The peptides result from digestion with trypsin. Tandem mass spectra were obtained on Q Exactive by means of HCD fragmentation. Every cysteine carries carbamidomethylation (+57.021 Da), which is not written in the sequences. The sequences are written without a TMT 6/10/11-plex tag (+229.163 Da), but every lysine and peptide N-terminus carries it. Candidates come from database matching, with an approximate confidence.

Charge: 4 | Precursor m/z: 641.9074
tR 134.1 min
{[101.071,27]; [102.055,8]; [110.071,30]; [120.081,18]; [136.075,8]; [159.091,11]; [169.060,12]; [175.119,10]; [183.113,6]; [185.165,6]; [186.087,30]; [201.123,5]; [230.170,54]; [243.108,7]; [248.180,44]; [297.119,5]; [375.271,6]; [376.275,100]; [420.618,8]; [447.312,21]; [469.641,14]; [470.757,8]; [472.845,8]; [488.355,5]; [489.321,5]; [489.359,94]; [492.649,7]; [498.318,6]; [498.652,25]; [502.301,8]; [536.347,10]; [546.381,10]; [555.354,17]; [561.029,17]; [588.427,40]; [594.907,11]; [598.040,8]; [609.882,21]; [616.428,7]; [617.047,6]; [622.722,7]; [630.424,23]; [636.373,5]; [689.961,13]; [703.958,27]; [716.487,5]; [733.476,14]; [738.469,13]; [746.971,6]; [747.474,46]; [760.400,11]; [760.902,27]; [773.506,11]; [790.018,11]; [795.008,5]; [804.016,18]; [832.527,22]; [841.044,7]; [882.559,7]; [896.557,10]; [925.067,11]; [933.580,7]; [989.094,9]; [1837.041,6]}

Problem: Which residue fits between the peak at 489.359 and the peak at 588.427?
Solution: The separation is 99.068, consistent with valine (V) at residue mass 99.068.

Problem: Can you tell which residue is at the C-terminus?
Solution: K, that is, lysine.

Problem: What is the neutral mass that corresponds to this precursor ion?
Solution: Multiplying (m/z − 1.00728) by 4 gives a neutral mass of 2563.600 Da.

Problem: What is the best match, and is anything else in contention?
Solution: KKPFAFSLGQGQVIK (confident)

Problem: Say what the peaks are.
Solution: 101.071: imm. Q, 120.081: imm. F, 183.113: int. SL-H2O, 186.087: int. GQ, 201.123: int. SL, 230.170: whole tag, 243.108: int. GQG, 376.275: y_1, 420.618: b_5+++, 469.641: b_6+++, 472.845: b_2++, 489.359: y_2, 498.652: b_7+++, 555.354: b_9+++, 588.427: y_3, 594.907: b_4++, 598.040: b_10+++, 617.047: b_11+++, 630.424: b_5++, 703.958: b_6++, 716.487: y_4, 738.469: b_7-H2O++, 747.474: b_7++, 773.506: y_5, 795.008: b_8-H2O++, 804.016: b_8++, 832.527: b_9++, 896.557: b_10++, 925.067: b_11++, 989.094: b_12++

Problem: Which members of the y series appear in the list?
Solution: y1, y2, y3, y4 and y5.

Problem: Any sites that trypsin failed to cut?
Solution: Total missed: 1 (after K1).